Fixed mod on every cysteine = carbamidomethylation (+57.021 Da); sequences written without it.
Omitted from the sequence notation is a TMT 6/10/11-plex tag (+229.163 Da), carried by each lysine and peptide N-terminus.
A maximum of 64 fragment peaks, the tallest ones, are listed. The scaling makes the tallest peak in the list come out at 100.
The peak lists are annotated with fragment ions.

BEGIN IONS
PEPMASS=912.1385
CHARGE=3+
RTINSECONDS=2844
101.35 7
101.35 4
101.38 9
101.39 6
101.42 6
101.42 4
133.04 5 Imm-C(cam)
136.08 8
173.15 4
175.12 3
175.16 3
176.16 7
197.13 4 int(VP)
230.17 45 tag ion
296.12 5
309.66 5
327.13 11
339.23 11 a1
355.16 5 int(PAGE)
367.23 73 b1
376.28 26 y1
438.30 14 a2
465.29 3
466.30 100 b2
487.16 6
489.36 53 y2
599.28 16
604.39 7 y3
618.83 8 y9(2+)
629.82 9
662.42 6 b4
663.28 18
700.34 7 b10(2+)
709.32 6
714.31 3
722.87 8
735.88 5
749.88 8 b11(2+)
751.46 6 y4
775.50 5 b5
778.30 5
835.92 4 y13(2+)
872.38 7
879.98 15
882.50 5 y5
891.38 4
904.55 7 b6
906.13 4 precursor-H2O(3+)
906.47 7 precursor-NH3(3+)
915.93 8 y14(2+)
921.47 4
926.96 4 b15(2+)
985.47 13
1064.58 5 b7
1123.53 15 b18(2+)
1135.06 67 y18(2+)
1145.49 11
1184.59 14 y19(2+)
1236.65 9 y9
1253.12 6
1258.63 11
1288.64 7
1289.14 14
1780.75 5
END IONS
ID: HVPVIECPESVPAGEMFDIK with a sodium ion in place of a proton (+21.982 Da) (unlocalised)
Probability: 90%
From protein: Neelaredoxin (DQK91_14115, A0A6P1ZET7)
Location: 17-36
Protein's organism: Oceanidesulfovibrio marinus
Precursor neutral mass: 2733.394 Da

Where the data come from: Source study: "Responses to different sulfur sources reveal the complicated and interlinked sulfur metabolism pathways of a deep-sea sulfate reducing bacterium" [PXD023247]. The sample was sourced from Oceanidesulfovibrio marinus. Sample details: run type: fraction series; strain: CS1; material: cells. The peptides come from proteins digested with trypsin. Fragmentation: HCD; instrument: Q Exactive Plus.